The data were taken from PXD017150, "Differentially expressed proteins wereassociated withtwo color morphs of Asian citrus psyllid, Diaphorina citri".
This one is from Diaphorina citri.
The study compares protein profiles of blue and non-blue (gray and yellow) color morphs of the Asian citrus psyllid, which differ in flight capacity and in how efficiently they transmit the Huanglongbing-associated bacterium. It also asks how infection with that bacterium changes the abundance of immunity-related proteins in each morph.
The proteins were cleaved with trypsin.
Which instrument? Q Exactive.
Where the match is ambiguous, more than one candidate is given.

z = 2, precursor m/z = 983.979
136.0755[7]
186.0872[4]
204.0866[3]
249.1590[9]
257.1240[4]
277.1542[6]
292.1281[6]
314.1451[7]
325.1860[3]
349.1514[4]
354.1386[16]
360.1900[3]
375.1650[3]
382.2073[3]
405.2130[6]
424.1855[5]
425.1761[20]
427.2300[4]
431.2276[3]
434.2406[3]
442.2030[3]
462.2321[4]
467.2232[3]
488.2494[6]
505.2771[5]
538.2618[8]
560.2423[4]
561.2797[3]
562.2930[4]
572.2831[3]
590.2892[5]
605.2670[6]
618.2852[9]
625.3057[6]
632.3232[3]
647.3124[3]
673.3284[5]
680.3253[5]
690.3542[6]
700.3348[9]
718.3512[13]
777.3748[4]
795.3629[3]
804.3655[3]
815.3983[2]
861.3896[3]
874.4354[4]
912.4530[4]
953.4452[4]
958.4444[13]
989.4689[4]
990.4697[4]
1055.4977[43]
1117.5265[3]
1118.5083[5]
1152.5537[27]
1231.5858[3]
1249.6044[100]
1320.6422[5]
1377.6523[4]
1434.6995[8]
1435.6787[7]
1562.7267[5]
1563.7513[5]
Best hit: LYQGAGGAPPPPGGDAGKDEL
Posterior probability: 99%
PTMs: none
Chemical formula: C86H131N23O30
Theoretical neutral mass: 1965.9432 Da
Backbone bonds with an ion: 14 of 20
Protein match: LOW QUALITY PROTEIN: endoplasmic reticulum chaperone BiP-like (LOC103513817, A0A1S3D8X3)
Location: 642-662
Order not fixed by the main ion series: L1-Y2, G14-D15, G17-L21
Peak assignments:
136.0755[7] = Y immonium
186.0872[4] = internal-QG
204.0866[3] = n/a
249.1590[9] = a2
257.1240[4] = internal-QGA
277.1542[6] = b2
292.1281[6] = internal-YQ
314.1451[7] = internal-QGAG
325.1860[3] = n/a
349.1514[4] = internal-YQG
354.1386[16] = n/a
360.1900[3] = n/a
375.1650[3] = n/a
382.2073[3] = n/a
405.2130[6] = b3
424.1855[5] = n/a
425.1761[20] = n/a
427.2300[4] = n/a
431.2276[3] = n/a
434.2406[3] = a4
442.2030[3] = n/a
462.2321[4] = b4
467.2232[3] = n/a
488.2494[6] = n/a
505.2771[5] = n/a
538.2618[8] = n/a
560.2423[4] = n/a
561.2797[3] = y5
562.2930[4] = a6
572.2831[3] = b6-H2O
590.2892[5] = b6
605.2670[6] = n/a
618.2852[9] = n/a
625.3057[6] = y13 2+
632.3232[3] = y6
647.3124[3] = b7
673.3284[5] = n/a
680.3253[5] = y15-H2O 2+
690.3542[6] = a8
700.3348[9] = b8-H2O
718.3512[13] = b8
777.3748[4] = n/a
795.3629[3] = n/a
804.3655[3] = y8
815.3983[2] = b9
861.3896[3] = y9
874.4354[4] = n/a
912.4530[4] = b10
953.4452[4] = n/a
958.4444[13] = y10
989.4689[4] = n/a
990.4697[4] = n/a
1055.4977[43] = y11
1117.5265[3] = n/a
1118.5083[5] = n/a
1152.5537[27] = y12
1231.5858[3] = y13-H2O
1249.6044[100] = y13
1320.6422[5] = y14
1377.6523[4] = y15
1434.6995[8] = y16
1435.6787[7] = n/a
1562.7267[5] = y18
1563.7513[5] = n/a